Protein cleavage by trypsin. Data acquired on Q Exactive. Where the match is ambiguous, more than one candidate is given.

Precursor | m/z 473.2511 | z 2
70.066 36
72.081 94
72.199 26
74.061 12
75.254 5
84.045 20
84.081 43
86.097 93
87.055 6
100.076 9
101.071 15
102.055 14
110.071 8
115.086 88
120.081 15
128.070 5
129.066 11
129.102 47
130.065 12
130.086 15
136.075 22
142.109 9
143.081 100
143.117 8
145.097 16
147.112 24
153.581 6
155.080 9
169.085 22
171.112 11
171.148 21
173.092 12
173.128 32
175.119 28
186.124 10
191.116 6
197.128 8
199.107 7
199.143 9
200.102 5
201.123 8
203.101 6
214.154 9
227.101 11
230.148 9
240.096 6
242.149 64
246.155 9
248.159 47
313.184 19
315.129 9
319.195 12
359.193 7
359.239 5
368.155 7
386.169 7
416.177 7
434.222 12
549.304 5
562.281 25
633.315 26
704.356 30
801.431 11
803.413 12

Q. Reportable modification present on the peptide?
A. Yes. Modification list: carbamylation on the N-terminus.

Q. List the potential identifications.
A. (carb)-VVAAGADATK (confidence 0.90)

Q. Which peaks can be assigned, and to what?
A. {"V immonium": 72.081, "T immonium": 74.061, "K-NH3 immonium": 84.081, "int AG-CO": 101.071, "a1": 115.086, "int AG": 129.066, "y1-H2O": 129.102, "y1-NH3": 130.086, "b1": 143.081, "int VA-CO": 143.117, "int AT-CO": 145.097, "y1": 147.112, "int AT-H2O": 155.080, "int VA": 171.112, "int AT": 173.092, "int AAG": 200.102, "a2": 214.154, "y2-H2O": 230.148, "b2": 242.149, "y2": 248.159, "b3": 313.184, "int AGAD": 315.129, "y3": 319.195, "y4": 434.222, "y6": 562.281, "y7": 633.315, "y8": 704.356, "y9": 803.413}